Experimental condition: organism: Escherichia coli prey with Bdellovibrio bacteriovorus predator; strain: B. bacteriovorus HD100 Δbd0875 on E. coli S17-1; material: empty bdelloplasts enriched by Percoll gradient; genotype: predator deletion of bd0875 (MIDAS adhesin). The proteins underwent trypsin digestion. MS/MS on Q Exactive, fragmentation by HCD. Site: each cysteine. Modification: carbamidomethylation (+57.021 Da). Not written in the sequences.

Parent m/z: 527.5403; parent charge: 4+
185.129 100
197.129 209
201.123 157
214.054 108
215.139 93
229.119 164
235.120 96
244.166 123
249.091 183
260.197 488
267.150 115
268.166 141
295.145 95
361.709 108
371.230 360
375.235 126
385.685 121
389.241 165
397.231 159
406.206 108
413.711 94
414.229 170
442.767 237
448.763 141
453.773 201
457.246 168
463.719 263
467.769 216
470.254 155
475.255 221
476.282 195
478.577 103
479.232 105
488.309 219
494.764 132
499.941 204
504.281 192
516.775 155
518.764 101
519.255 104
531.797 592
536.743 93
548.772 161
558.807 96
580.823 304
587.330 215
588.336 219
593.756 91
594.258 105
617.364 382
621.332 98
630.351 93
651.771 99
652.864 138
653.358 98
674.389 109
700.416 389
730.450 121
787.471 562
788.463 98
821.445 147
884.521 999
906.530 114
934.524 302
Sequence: LAVRPYPHQLEEWVELK (confidence 99%)
Elemental formula: C99H151N25O26
Calculated monoisotopic mass: 2106.1262 Da
Precursor error: +2.8 ppm
Explained intensity: 28%
Backbone bonds with an ion: 10 of 16
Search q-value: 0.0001
Observed mass: 2106.132 Da
Fragment annotation:
185.129 100 b2+
197.129 209 unknown
201.123 157 unknown
214.054 108 unknown
215.139 93 unknown
229.119 164 unknown
235.120 96 unknown
244.166 123 unknown
249.091 183 unknown
260.197 488 y2+
267.150 115 unknown
268.166 141 unknown
295.145 95 unknown
361.709 108 unknown
371.230 360 y3-H2O+
375.235 126 unknown
385.685 121 unknown
389.241 165 y3+
397.231 159 unknown
406.206 108 unknown
413.711 94 unknown
414.229 170 unknown
442.767 237 unknown
448.763 141 unknown
453.773 201 unknown
457.246 168 unknown
463.719 263 unknown
467.769 216 b8++
470.254 155 unknown
475.255 221 unknown
476.282 195 unknown
478.577 103 unknown
479.232 105 unknown
488.309 219 y4+
494.764 132 unknown
499.941 204 unknown
504.281 192 unknown
516.775 155 unknown
518.764 101 unknown
519.255 104 unknown
531.797 592 b9++
536.743 93 unknown
548.772 161 unknown
558.807 96 unknown
580.823 304 unknown
587.330 215 unknown
588.336 219 b10++
593.756 91 unknown
594.258 105 unknown
617.364 382 unknown
621.332 98 unknown
630.351 93 unknown
651.771 99 unknown
652.864 138 b11++
653.358 98 unknown
674.389 109 y5+
700.416 389 b6+
730.450 121 unknown
787.471 562 unknown
788.463 98 unknown
821.445 147 unknown
884.521 999 unknown
906.530 114 a8+
934.524 302 b8+